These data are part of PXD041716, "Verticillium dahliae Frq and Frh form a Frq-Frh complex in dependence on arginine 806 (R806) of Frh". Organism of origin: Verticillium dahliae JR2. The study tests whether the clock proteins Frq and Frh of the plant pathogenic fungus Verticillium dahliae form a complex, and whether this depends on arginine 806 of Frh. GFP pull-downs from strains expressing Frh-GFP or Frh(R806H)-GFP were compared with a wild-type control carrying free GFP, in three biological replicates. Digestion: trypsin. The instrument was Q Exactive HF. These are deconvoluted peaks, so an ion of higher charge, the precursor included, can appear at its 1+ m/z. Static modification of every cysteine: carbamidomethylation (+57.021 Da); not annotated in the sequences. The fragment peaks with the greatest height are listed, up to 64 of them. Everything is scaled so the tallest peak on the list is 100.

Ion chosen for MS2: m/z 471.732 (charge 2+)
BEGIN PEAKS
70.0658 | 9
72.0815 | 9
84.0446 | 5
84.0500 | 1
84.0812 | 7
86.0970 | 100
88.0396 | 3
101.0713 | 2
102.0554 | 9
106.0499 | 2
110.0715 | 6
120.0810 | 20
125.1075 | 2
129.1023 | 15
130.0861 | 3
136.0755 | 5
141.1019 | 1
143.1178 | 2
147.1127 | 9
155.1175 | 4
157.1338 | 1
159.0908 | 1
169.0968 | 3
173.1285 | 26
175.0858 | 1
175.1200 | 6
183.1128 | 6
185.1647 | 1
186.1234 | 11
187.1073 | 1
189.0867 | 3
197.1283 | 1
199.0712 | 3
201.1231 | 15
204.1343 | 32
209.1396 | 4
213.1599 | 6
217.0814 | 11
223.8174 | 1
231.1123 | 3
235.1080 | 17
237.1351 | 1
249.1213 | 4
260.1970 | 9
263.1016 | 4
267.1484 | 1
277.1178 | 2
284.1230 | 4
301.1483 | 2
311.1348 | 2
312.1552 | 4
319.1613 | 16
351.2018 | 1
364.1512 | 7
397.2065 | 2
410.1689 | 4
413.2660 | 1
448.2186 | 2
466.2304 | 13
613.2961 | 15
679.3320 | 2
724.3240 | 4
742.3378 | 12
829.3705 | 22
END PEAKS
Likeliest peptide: LSEFFDGK, almost certain
Monoisotopic mass: 941.4494 Da
Intensity explained: 81%
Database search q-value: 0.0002
Termini: one end was not made by the enzyme
Fragment annotation: y1 = 147.1127; y2 = 204.1343; y3 = 319.1613; y4 = 466.2304; y5 = 613.2961; y6 = 742.3378; y7 = 829.3705; b2 = 201.1231; y1-H2O = 129.1023; y1-NH3 = 130.0861; y2-H2O = 186.1234; y2-NH3 = 187.1073; y3-H2O = 301.1483; y4-H2O = 448.2186; y6-H2O = 724.3240; b2-H2O = 183.1128; b3-H2O = 312.1552; a2 = 173.1285; SE-CO internal = 189.0867; SE-H2O internal = 199.0712; SE internal = 217.0814; FD-CO internal = 235.1080; EF-CO internal = 249.1213; FD internal = 263.1016; EF internal = 277.1178; SEF internal = 364.1512; FFD internal = 410.1689; immonium E-H2O = 84.0446; immonium K-NH3 = 84.0812; immonium L/I = 86.0970; immonium D = 88.0396; immonium E = 102.0554; immonium F = 120.0810